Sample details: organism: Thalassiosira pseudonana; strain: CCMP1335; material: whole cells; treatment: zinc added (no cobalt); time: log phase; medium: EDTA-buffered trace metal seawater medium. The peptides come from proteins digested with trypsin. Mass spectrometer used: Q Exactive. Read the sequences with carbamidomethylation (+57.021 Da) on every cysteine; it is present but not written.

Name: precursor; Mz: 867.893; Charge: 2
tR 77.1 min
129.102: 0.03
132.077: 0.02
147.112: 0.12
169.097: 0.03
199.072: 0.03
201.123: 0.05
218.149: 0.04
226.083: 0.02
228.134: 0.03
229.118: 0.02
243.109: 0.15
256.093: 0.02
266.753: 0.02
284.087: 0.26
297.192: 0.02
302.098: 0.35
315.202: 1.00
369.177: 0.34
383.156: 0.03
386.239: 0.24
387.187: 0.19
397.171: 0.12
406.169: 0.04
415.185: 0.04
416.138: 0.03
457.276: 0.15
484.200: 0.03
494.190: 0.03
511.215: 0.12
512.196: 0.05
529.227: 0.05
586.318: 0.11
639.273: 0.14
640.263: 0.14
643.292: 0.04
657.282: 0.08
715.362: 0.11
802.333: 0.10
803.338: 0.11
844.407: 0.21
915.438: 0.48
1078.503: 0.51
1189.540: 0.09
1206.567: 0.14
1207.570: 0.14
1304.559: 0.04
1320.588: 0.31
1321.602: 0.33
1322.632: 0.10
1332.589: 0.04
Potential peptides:
1. EGDINQYAEEEAAPAK - 99%
PTMs: none; Calculated mass: 1733.7744 Da; Explained intensity: 81%; Cleavages seen: 13 of 15; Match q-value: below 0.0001; From protein: Urea transporter (THAPSDRAFT_24250, B8C8U3); Position in protein: 678-693; Precursor neutral mass: 1733.771 Da
Peak assignments:
129.102: 0.03 y1-H2O
132.077: 0.02 unassigned
147.112: 0.12 y1
169.097: 0.03 AP internal
199.072: 0.03 unassigned
201.123: 0.05 y2-NH3
218.149: 0.04 y2
226.083: 0.02 unassigned
228.134: 0.03 IN internal
229.118: 0.02 DI internal
243.109: 0.15 NQ internal
256.093: 0.02 unassigned
266.753: 0.02 unassigned
284.087: 0.26 b3-H2O
297.192: 0.02 y3-H2O
302.098: 0.35 b3
315.202: 1.00 y3
369.177: 0.34 EAAP internal
383.156: 0.03 unassigned
386.239: 0.24 y4
387.187: 0.19 a4
397.171: 0.12 b4-H2O
406.169: 0.04 NQY internal
415.185: 0.04 b4
416.138: 0.03 unassigned
457.276: 0.15 y5
484.200: 0.03 unassigned
494.190: 0.03 unassigned
511.215: 0.12 b5-H2O
512.196: 0.05 b5-NH3
529.227: 0.05 b5
586.318: 0.11 y6
639.273: 0.14 b6-H2O
640.263: 0.14 unassigned
643.292: 0.04 unassigned
657.282: 0.08 b6
715.362: 0.11 y7
802.333: 0.10 b7-H2O
803.338: 0.11 unassigned
844.407: 0.21 y8
915.438: 0.48 y9
1078.503: 0.51 y10
1189.540: 0.09 y11-NH3
1206.567: 0.14 y11
1207.570: 0.14 y11 iso1
1304.559: 0.04 unassigned
1320.588: 0.31 unassigned
1321.602: 0.33 unassigned
1322.632: 0.10 unassigned
1332.589: 0.04 unassigned